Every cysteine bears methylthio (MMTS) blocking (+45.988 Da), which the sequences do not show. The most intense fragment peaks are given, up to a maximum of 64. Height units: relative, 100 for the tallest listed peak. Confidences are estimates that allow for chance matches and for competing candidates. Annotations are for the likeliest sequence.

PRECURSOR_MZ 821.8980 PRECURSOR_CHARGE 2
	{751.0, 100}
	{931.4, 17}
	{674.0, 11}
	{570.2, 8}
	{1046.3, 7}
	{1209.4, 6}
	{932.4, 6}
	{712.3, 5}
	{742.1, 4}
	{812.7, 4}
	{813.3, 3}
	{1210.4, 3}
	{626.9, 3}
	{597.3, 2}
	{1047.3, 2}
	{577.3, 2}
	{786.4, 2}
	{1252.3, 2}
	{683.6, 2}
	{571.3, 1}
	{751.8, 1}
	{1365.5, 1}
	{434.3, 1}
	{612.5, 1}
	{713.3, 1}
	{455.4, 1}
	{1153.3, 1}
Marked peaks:
577.3  b11^2
597.3  b6
626.9  b12^2
674.0  y11^2
712.3  b7
713.3  b7+i
751.0  y13^2
812.7  parent-H2O^2
931.4  y8
932.4  y8+i
1046.3  y9
1047.3  y9+i
1209.4  y10
1210.4  y10+i
1365.5  b13
Peptide: AAPGHYDPSQEVLMK, 0.99
Modifications: none | Precursor mass error: -0.4 ppm | Bonds covered: 8 of 14 | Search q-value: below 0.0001 | Taxon: Bemisia tabaci | Order not fixed by the main ion series: P3-G4, P8-E11, M14-K15

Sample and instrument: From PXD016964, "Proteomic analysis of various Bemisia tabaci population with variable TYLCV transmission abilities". The sample comes from Bemisia tabaci. Conditions of this sample: material: whole adult insects; medium: cotton seedlings. The proteins were cleaved with trypsin. Instrument = LTQ Orbitrap Velos. Fragment masses are of low resolution, good to about 0.5 m/z.